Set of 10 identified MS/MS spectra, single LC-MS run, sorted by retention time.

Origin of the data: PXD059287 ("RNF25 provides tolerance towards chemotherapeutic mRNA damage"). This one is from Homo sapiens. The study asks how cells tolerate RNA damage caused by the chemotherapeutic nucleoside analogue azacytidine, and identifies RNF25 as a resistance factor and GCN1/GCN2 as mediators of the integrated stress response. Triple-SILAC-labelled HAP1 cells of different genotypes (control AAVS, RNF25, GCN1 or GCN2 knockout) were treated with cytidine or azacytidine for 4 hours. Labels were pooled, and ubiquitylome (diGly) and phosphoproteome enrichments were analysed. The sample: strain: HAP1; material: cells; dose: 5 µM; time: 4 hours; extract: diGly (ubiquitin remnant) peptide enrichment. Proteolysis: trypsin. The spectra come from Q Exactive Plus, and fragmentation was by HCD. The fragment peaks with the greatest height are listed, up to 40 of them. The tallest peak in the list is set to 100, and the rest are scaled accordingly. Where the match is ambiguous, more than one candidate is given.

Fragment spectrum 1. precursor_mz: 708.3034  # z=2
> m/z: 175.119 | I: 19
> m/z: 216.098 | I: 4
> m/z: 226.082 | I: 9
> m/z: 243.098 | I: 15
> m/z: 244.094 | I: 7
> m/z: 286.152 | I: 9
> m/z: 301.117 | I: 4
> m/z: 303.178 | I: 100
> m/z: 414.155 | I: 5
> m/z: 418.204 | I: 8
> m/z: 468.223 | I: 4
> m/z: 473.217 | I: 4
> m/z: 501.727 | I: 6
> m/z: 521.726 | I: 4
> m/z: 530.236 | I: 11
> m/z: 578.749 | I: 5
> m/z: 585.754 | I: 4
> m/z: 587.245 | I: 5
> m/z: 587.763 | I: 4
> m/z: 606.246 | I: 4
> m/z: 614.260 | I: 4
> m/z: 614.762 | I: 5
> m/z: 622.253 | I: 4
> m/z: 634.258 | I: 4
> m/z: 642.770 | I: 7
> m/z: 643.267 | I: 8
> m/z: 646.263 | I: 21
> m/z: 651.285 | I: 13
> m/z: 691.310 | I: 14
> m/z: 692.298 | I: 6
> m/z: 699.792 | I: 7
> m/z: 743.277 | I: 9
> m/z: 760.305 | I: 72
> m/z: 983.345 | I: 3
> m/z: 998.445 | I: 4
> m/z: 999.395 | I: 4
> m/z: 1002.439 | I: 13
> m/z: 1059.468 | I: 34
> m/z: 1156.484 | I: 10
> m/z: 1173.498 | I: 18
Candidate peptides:
1. [+42.0106]-AENGK[+114.0429]NC[+125.0477]DQR (90%)
Precursor neutral mass: 1414.592 Da
Annotated peaks: [(175.119, "y1"), (216.098, "internal-EN-CO"), (226.082, "internal-EN-H2O"), (243.098, "b2"), (244.094, "internal-EN"), (286.152, "y2-NH3"), (301.117, "internal-ENG"), (303.178, "y2"), (418.204, "y3"), (501.727, "y6 2+"), (521.726, "y7-NH3 2+"), (530.236, "y7 2+"), (578.749, "y8-NH3 2+"), (642.770, "y9-H2O 2+"), (643.267, "y9-NH3 2+"), (646.263, "y4"), (699.792, "parent-NH3 2+"), (743.277, "y5-NH3"), (760.305, "y5"), (1002.439, "y6"), (1059.468, "y7"), (1156.484, "y8-NH3"), (1173.498, "y8")]

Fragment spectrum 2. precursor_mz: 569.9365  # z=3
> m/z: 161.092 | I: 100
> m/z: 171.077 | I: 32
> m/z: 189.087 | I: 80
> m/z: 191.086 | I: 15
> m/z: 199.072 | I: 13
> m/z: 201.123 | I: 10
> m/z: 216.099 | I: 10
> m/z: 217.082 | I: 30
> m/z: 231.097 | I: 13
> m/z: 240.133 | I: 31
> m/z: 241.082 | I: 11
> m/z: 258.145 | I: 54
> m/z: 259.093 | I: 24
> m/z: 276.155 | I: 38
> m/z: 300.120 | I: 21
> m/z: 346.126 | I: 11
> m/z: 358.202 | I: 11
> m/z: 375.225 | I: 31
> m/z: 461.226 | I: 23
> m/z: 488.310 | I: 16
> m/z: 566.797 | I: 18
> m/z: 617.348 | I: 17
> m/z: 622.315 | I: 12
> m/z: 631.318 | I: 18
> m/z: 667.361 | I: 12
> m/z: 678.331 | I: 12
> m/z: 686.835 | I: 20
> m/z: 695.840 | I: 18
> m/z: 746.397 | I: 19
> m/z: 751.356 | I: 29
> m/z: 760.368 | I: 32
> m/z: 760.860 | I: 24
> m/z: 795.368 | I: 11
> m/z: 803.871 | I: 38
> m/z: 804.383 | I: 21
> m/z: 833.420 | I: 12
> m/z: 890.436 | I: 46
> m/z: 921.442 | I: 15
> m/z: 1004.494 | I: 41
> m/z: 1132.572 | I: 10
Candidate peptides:
1. TSEEEKNGSEELVEK (99%)
Formula: C69H114N18O32 | Intensity explained: 83% | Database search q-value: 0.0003 | Precursor neutral mass: 1706.788 Da
Annotated peaks: [(161.092, "a2"), (171.077, "b2-H2O"), (189.087, "b2"), (199.072, "internal-SE-H2O"), (217.082, "internal-SE"), (231.097, "internal-EE-CO"), (241.082, "internal-EE-H2O"), (258.145, "y2-H2O"), (259.093, "internal-EE"), (276.155, "y2"), (300.120, "b3-H2O"), (346.126, "internal-SEE"), (358.202, "y3-NH3"), (375.225, "y3"), (488.310, "y4"), (566.797, "y10 2+"), (617.348, "y5"), (622.315, "y11-H2O 2+"), (631.318, "y11 2+"), (686.835, "y12-H2O 2+"), (695.840, "y12 2+"), (746.397, "y6"), (751.356, "y13-H2O 2+"), (760.368, "y13 2+"), (795.368, "y14-NH3 2+"), (803.871, "y14 2+"), (833.420, "y7"), (890.436, "y8"), (1004.494, "y9"), (1132.572, "y10")]

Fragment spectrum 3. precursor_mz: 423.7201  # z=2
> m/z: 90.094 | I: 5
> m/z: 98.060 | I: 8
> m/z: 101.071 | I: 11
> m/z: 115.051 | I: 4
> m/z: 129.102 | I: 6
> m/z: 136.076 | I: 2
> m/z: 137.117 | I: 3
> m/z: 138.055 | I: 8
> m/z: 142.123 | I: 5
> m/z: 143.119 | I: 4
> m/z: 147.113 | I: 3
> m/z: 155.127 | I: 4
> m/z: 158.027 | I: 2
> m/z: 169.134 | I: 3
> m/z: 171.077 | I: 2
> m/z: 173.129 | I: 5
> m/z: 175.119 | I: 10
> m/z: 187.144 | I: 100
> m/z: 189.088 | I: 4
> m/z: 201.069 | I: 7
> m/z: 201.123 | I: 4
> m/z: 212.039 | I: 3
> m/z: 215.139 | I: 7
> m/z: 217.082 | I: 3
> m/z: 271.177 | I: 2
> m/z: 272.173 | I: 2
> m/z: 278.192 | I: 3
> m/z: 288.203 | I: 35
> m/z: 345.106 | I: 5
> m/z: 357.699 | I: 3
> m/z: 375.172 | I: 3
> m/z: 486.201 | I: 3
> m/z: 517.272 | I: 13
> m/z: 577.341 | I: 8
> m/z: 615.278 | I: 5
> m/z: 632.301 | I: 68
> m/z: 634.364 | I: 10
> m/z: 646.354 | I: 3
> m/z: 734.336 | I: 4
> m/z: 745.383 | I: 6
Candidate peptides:
1. TIDNDLR (99%)
Formula: C34H59N11O14 | Intensity explained: 65% | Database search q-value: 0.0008 | Precursor neutral mass: 845.426 Da
Annotated peaks: [(175.119, "y1"), (187.144, "a2"), (215.139, "b2"), (271.177, "y2-NH3"), (288.203, "y2"), (345.106, "internal-DND"), (517.272, "y4"), (615.278, "y5-NH3"), (632.301, "y5"), (745.383, "y6")]

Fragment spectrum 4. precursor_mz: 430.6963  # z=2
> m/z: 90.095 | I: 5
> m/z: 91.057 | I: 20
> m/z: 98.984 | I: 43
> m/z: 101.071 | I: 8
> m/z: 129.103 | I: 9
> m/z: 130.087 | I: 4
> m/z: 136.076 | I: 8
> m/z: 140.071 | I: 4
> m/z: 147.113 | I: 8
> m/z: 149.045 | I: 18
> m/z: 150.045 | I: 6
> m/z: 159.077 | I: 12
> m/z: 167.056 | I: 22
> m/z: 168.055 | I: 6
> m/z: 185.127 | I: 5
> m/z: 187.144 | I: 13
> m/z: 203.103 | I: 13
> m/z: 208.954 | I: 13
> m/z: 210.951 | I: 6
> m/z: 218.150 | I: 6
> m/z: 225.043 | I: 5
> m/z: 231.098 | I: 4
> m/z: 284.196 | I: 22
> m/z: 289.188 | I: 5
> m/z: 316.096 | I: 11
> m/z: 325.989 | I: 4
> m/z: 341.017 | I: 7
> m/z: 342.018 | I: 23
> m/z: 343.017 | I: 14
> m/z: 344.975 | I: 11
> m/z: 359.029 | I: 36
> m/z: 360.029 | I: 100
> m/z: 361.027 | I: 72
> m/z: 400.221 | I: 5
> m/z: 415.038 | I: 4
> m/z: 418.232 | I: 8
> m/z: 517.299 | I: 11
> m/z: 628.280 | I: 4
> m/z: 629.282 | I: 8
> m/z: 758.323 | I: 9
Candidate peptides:
1. DC[+125.0477]VEAAK (90%)
Precursor neutral mass: 859.378 Da
Annotated peaks: [(129.103, "y1-H2O"), (130.087, "y1-NH3"), (147.113, "y1"), (218.150, "y2"), (289.188, "y3"), (316.096, "a2"), (400.221, "y4-H2O"), (418.232, "y4"), (517.299, "y5")]

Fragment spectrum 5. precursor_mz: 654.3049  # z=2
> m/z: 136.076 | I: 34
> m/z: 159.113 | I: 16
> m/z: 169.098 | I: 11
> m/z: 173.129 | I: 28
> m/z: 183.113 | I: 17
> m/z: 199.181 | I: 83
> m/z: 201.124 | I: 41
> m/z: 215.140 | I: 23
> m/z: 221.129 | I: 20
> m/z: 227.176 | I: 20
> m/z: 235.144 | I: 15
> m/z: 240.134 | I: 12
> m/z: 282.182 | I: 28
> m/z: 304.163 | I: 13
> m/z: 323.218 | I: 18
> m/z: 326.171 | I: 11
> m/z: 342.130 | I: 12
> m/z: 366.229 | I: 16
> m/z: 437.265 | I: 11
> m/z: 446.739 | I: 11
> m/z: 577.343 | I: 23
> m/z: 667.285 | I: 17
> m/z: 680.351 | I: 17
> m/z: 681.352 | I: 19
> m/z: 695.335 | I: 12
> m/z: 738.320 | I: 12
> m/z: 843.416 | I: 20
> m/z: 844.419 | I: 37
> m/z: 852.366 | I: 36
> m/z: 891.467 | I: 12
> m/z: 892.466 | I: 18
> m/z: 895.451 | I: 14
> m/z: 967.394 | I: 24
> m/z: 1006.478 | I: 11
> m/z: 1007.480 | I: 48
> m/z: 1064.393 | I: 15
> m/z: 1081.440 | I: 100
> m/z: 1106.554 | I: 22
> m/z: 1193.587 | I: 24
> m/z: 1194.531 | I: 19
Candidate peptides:
1. IINDNATYC[+125.0477]R (90%)
Precursor neutral mass: 1306.595 Da
Annotated peaks: [(136.076, "immonium Y"), (199.181, "a2"), (227.176, "b2"), (667.285, "y4"), (738.320, "y5"), (852.366, "y6"), (967.394, "y7"), (1064.393, "y8-NH3"), (1081.440, "y8"), (1194.531, "y9")]

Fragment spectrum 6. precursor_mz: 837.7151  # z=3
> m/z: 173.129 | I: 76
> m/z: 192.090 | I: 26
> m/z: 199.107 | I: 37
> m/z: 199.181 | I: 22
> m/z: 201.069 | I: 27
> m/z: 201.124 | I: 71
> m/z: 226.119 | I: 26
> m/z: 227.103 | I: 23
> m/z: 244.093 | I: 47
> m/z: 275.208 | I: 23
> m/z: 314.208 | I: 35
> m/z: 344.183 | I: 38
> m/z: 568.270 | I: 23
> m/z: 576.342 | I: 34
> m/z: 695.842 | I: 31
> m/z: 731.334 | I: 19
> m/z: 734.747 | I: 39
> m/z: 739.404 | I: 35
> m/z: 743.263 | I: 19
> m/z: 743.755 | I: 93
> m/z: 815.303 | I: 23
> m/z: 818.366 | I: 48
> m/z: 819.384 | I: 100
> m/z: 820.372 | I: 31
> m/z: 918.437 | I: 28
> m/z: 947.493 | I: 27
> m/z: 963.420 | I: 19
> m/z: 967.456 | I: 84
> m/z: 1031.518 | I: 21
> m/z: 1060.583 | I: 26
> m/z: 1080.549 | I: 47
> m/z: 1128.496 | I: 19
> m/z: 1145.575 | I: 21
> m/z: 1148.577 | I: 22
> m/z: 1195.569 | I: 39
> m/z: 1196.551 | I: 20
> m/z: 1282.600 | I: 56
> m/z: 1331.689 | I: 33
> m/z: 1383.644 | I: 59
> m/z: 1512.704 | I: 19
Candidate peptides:
1. TPQASTYSYETSDLC[+125.0477]YTAEKK (90%)
Precursor neutral mass: 2510.123 Da
Annotated peaks: [(199.107, "b2"), (275.208, "y2"), (568.270, "b6-H2O"), (576.342, "y5"), (731.334, "b7-H2O"), (739.404, "y6"), (818.366, "b8-H2O"), (963.420, "y15 2+"), (967.456, "y7"), (1080.549, "y8"), (1128.496, "b10"), (1195.569, "y9"), (1196.551, "y20-H2O 2+"), (1282.600, "y10"), (1383.644, "y11"), (1512.704, "y12")]

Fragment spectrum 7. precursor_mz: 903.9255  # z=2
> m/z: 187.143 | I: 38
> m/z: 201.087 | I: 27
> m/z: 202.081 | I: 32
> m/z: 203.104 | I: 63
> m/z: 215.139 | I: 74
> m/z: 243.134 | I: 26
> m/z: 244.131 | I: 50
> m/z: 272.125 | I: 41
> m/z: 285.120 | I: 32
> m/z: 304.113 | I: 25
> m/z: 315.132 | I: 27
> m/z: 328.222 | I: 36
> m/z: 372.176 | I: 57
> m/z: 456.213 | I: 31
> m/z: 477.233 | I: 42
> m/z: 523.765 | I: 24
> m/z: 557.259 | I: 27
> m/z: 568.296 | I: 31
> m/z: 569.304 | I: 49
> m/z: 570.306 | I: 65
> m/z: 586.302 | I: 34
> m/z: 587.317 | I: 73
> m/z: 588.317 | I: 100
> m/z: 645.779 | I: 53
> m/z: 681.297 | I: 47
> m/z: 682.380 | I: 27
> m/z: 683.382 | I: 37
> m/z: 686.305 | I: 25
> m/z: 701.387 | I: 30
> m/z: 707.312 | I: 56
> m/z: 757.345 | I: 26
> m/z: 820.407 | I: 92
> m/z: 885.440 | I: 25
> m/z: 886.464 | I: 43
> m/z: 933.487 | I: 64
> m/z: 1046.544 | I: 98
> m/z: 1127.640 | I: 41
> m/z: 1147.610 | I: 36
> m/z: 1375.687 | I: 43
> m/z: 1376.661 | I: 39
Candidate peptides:
1. NSTEC[+125.0477]TLILTEGDSAK (90%)
Precursor neutral mass: 1805.836 Da
Annotated peaks: [(202.081, "b2"), (285.120, "b3-H2O"), (328.222, "internal-TLI"), (477.233, "y5"), (707.312, "y7"), (820.407, "y8"), (933.487, "y9"), (1147.610, "y11"), (1375.687, "y12")]

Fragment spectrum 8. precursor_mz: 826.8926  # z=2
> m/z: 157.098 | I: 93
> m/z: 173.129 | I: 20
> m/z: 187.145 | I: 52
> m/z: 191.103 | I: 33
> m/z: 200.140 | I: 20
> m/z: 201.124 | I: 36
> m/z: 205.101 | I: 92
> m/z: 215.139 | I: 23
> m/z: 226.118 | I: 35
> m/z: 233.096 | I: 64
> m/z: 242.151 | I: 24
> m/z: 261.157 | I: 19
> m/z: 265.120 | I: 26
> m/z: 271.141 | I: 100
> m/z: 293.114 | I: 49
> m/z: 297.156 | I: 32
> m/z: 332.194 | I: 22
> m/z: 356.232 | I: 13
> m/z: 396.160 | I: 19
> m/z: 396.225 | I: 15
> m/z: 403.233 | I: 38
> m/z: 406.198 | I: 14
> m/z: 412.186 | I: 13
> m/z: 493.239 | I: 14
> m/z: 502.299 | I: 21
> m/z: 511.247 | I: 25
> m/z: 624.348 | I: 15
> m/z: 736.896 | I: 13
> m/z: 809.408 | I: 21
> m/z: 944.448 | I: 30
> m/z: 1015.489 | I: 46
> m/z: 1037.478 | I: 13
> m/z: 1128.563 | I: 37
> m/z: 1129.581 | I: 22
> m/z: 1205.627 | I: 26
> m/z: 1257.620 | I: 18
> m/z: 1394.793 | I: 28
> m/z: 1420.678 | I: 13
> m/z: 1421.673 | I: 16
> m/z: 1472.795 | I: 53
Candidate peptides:
1. TMYELAC[+125.0477]DVVAANK (90%)
Precursor neutral mass: 1651.771 Da
Annotated peaks: [(205.101, "a2"), (233.096, "b2"), (242.151, "internal-VAA"), (261.157, "y2"), (332.194, "y3"), (396.160, "b3"), (403.233, "y4"), (406.198, "internal-YEL"), (502.299, "y5"), (944.448, "y8"), (1015.489, "y9"), (1128.563, "y10"), (1257.620, "y11"), (1420.678, "y12"), (1421.673, "y12 isotope")]

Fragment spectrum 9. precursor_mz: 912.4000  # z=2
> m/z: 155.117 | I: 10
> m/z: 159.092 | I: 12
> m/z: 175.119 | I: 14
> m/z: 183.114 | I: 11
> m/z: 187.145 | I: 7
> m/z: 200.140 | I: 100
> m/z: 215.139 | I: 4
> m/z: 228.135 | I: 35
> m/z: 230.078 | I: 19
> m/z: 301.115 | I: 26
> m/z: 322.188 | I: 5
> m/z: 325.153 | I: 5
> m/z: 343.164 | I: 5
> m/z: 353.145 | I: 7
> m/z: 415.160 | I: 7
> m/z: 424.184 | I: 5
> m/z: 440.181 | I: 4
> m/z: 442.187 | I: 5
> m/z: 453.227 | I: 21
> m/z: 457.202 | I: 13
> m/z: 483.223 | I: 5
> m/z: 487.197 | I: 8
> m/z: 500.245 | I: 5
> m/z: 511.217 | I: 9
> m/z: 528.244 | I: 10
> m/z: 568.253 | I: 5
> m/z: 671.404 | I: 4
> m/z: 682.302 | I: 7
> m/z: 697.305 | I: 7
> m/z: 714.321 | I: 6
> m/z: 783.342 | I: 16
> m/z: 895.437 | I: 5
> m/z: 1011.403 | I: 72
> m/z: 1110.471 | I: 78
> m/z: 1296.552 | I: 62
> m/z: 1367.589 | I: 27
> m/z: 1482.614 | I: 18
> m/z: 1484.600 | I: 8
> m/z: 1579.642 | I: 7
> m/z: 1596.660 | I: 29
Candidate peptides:
1. NINDAWVC[+125.0477]TNDMFR (90%)
Precursor neutral mass: 1822.785 Da
Annotated peaks: [(159.092, "immonium W"), (175.119, "y1"), (200.140, "a2"), (228.135, "b2"), (230.078, "internal-ND"), (301.115, "internal-NDA"), (322.188, "y2"), (325.153, "b3-NH3"), (343.164, "internal-IND"), (440.181, "b4-NH3"), (453.227, "y3"), (457.202, "b4"), (487.197, "internal-NDAW"), (500.245, "a5"), (511.217, "b5-NH3"), (528.244, "b5"), (568.253, "y4"), (682.302, "y5"), (714.321, "b6"), (783.342, "y6"), (1011.403, "y7"), (1110.471, "y8"), (1296.552, "y9"), (1367.589, "y10"), (1482.614, "y11"), (1484.600, "b12-H2O"), (1579.642, "y12-NH3"), (1596.660, "y12")]

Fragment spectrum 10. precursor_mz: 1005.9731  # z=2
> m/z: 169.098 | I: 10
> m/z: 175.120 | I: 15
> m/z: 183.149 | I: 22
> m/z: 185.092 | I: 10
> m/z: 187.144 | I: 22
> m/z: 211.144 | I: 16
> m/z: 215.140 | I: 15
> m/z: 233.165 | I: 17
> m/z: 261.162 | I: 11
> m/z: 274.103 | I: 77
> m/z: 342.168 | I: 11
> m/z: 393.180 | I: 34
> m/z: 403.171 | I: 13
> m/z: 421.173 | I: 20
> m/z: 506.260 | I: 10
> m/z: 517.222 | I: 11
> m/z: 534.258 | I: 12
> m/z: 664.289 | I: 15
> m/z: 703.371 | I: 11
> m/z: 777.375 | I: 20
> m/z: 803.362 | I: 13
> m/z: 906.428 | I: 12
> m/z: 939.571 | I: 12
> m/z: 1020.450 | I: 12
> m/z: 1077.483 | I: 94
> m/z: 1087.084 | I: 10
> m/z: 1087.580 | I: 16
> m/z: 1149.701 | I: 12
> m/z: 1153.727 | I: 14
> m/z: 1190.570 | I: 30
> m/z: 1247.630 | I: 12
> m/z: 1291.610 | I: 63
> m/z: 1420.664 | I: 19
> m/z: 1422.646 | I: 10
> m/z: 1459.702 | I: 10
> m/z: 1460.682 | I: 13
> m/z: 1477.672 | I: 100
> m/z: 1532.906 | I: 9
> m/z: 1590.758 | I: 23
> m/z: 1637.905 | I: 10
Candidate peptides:
1. TGDFLGETIGNELFNC[+125.0477]R (90%)
Precursor neutral mass: 2009.932 Da
Annotated peaks: [(175.120, "y1"), (187.144, "internal-TI-CO"), (215.140, "internal-TI"), (233.165, "internal-FL-CO"), (261.162, "internal-FL"), (274.103, "b3"), (393.180, "a4"), (403.171, "y2"), (421.173, "b4"), (506.260, "a5"), (517.222, "y3"), (534.258, "b5"), (664.289, "y4"), (777.375, "y5"), (803.362, "b8-H2O"), (906.428, "y6"), (1020.450, "y7"), (1077.483, "y8"), (1190.570, "y9"), (1291.610, "y10"), (1420.664, "y11"), (1477.672, "y12"), (1590.758, "y13")]